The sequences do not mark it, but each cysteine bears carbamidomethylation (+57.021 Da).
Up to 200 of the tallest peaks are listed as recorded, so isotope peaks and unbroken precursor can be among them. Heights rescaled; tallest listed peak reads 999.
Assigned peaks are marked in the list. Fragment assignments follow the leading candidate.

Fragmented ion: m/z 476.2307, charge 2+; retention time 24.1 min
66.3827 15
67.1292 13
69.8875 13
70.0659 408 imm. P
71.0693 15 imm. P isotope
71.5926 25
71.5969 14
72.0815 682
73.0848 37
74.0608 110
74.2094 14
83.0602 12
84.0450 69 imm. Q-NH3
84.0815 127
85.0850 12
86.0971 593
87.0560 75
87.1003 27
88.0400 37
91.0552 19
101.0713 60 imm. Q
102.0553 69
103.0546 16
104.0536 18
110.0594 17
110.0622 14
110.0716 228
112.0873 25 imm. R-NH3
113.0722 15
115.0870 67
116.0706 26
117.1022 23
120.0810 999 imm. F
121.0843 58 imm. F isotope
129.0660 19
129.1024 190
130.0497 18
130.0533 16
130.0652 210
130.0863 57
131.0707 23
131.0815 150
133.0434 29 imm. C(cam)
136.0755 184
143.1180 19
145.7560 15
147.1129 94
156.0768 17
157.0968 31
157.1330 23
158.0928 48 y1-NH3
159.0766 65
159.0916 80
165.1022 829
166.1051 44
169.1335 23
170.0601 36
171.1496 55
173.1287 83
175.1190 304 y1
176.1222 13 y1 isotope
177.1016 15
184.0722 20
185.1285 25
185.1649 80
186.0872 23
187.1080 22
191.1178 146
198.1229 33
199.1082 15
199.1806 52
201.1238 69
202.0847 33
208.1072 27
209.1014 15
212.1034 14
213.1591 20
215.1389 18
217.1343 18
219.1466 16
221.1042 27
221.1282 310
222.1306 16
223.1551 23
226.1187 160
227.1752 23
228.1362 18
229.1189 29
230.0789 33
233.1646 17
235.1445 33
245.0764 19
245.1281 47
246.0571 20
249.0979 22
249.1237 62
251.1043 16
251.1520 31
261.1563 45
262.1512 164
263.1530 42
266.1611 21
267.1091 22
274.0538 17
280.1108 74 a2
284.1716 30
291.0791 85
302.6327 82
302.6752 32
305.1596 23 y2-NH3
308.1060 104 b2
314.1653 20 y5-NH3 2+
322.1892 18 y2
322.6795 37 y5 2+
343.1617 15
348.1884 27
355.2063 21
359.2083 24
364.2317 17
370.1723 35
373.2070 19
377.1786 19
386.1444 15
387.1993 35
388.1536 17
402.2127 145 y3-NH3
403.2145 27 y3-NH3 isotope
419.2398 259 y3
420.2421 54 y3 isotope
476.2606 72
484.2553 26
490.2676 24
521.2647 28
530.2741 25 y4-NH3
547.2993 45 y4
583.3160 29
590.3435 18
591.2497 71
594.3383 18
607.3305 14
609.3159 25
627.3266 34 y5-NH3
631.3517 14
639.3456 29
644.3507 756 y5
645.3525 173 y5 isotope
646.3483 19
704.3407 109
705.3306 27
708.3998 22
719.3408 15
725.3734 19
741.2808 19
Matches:
1) FCPQPFR	near certain, 99%
Mods: only the fixed ones | Formula: C44H62N12O10S | Protein match: Chromatin assembly factor 1 subunit b (EmuJ_000461100, A0A068Y5B3) | Protein's organism: Echinococcus multilocularis | Precursor neutral mass: 950.447 Da

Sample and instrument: The biological material was derived from Echinococcus multilocularis. Experimental condition: material: metacestode vesicle tissue; method: nanoLC C18, Q Exactive, data-dependent label-free. Peptides were generated by digestion with trypsin. These are HCD spectra.